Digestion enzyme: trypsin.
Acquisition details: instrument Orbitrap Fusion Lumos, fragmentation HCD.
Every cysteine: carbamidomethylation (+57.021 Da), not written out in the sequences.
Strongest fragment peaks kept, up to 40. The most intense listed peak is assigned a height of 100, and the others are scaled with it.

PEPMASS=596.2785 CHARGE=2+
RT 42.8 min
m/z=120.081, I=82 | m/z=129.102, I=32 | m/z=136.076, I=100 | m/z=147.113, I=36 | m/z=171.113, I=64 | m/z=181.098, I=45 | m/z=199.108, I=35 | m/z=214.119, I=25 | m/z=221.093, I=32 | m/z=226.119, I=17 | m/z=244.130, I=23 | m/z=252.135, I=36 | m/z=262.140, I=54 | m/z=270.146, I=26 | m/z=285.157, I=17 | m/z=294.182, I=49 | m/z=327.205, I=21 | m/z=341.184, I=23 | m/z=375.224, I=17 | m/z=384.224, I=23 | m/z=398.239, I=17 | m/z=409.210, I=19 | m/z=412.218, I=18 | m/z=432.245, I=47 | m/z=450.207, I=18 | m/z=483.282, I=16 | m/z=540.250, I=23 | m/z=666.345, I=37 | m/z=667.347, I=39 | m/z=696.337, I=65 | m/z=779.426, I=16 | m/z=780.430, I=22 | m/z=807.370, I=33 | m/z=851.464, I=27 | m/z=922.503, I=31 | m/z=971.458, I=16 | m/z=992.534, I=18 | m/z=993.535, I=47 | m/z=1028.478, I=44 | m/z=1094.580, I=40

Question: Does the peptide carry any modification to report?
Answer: No, none.

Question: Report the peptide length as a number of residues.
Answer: The peptide is 10 residues long.

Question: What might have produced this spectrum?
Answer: YGFQGVMDFK (very high, 99%)

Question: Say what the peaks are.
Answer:
120.081	F immonium
129.102	y1-H2O+
136.076	Y immonium
147.113	y1+
221.093	b2+
285.157	int(QGV)
294.182	y2+
409.210	y3+
540.250	y4+
696.337	y6+
807.370	y7-NH3+
971.458	y8+

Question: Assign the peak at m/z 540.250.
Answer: m/z 540.250 represents y4+, namely the last 4 residues (MDFK), charge 1+.

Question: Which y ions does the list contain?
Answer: y1, y2, y3, y4, y6 and y8.

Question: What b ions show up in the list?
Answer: b2.

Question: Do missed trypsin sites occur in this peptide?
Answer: Missed cleavages: none.